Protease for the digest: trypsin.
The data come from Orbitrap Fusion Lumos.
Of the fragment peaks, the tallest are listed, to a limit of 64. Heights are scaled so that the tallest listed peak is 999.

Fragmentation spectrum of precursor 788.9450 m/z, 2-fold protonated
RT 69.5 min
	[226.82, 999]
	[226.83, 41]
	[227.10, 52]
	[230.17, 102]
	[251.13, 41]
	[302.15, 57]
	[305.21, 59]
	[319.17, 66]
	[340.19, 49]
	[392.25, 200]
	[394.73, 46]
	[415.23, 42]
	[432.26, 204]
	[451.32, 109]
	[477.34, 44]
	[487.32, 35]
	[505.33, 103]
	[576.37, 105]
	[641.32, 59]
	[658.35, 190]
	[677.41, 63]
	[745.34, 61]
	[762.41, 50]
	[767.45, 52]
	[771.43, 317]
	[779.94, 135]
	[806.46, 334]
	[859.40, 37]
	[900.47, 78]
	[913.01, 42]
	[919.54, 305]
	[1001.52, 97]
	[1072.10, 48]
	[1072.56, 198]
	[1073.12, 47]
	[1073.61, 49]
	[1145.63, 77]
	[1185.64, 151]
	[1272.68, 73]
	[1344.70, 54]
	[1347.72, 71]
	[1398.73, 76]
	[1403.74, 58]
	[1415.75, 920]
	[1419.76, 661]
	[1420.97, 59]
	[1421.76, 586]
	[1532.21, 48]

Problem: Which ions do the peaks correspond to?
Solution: y3+ +SGR 319.17 | y4+ +I 432.26 | y6+ +PE 658.35 | y7+ +L 771.43 | y8+ +E 900.47 | y9+ +T 1001.52 | y10+ +A 1072.56 | y11+ +L 1185.64 | b1+ +(tmtpro)-S 392.25 | b2+ +L 505.33 | b3+ +A 576.37 | b4+ +T 677.41 | b5+ +E 806.46 | b6+ +L 919.54 | b8+ +PE 1145.63 | y3-NH3+ 302.15 | y4-NH3+ 415.23 | y6-NH3+ 641.32 | b2-H2O+ 487.32 | a2+ 477.34 | precursor-H2O++ 779.94 | int(ELP) 340.19 | intact tag 305.21

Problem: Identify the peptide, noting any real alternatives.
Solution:
#1 (tmtpro)-SLATELPEISGR (firm, 99%)

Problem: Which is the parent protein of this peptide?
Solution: JmjC domain-containing protein (yxbC, Q6MH74), residues 288 to 299.

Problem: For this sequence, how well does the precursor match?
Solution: That is an error of -2.4 ppm, since the calculated m/z is 788.9469.

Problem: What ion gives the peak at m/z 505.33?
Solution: The ion observed at m/z 505.33 is b2+. It represents the first 2 residues (SL), charge 1+.

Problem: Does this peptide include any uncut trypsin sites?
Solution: The peptide contains none.